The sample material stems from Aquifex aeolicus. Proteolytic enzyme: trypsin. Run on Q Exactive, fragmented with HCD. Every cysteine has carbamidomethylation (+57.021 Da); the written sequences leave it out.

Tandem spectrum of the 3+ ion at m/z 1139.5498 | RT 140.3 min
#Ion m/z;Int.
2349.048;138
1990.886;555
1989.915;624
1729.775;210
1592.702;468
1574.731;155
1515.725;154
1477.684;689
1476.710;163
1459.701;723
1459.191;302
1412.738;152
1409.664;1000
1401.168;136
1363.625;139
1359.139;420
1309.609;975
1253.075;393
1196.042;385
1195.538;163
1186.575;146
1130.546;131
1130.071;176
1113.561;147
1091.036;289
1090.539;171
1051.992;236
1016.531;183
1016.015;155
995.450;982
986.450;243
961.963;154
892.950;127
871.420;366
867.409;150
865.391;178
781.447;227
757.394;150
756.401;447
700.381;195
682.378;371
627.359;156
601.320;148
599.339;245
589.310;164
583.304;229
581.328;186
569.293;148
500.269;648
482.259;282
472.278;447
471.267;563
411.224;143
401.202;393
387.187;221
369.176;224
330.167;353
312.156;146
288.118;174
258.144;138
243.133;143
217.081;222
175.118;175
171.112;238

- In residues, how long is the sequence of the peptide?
  Peptide length = 32 residues.

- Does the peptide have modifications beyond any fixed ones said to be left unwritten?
  Yes, modified as follows: deamidation on N18.

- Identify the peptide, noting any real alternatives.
  VASELVTVIDDATLPYHN(+0.98)GSFTVDDEGVPAQR, 0.99

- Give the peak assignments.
  175.12 y1; 471.27 y4; 627.36 y6; 756.40 y7; 871.42 y8; 986.45 y9; 1186.58 y11; 1477.68 y14; 1592.70 y15; 1729.78 y16; 865.39 y16(2+); 1989.92 y18; 995.45 y18(2+); 1051.99 y19(2+); 1195.54 y22(2+); 1253.08 y23(2+); 1309.61 y24(2+); 1359.14 y25(2+); 1409.66 y26(2+); 1459.19 y27(2+); 1515.73 y28(2+); 171.11 b2; 258.14 b3; 387.19 b4; 500.27 b5; 599.34 b6; 700.38 b7; 1459.70 y14-H2O; 1574.73 y15-H2O; 1401.17 y26-NH3(2+); 369.18 b4-H2O; 482.26 b5-H2O; 581.33 b6-H2O; 682.38 b7-H2O; 781.45 b8-H2O; 961.96 b18-NH3(2+); 472.28 a5; 217.08 internal-SE; 243.13 internal-EL; 288.12 internal-ASE; 312.16 internal-SEL-H2O; 330.17 internal-SEL; 401.20 internal-ASEL; 1196.04 y22(2+) M+1

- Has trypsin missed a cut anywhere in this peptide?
  None.

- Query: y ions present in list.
  y1, y4, y6, y7, y8, y9, y11, y14, y15, y16, y18, y19, y22, y23, y24, y25, y26, y27 and y28.